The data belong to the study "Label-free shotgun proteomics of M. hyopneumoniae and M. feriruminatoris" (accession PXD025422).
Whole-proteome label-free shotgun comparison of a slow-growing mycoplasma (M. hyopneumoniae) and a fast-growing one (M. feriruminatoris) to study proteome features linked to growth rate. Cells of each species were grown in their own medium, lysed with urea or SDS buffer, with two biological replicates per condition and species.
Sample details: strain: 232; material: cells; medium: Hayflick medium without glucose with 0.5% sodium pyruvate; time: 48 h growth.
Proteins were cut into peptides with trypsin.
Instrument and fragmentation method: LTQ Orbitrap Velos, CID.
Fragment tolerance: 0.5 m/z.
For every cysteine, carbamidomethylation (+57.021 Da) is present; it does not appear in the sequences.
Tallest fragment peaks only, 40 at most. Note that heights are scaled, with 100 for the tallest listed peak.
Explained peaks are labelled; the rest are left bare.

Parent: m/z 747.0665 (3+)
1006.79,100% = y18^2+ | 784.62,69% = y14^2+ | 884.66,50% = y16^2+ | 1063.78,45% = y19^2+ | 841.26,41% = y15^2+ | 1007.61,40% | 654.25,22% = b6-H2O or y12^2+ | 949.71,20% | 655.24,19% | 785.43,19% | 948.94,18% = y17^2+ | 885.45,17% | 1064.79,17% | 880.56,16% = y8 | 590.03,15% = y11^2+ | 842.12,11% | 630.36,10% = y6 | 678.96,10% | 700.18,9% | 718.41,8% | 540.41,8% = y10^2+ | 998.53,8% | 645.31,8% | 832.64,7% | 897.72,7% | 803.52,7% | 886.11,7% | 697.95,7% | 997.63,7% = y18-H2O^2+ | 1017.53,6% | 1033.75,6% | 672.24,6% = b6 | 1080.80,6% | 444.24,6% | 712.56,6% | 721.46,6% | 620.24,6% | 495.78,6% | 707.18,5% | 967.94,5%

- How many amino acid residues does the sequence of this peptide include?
  Residue count: 20.

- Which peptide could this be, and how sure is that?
  - INDESIIFEVAQHLGEGIVR	90%

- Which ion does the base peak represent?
  The peak at m/z 1006.79 comes from y18^2+, that is, the last 18 residues (DESIIFEVAQHLGEGIVR), charge 2+.

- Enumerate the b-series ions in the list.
  b6.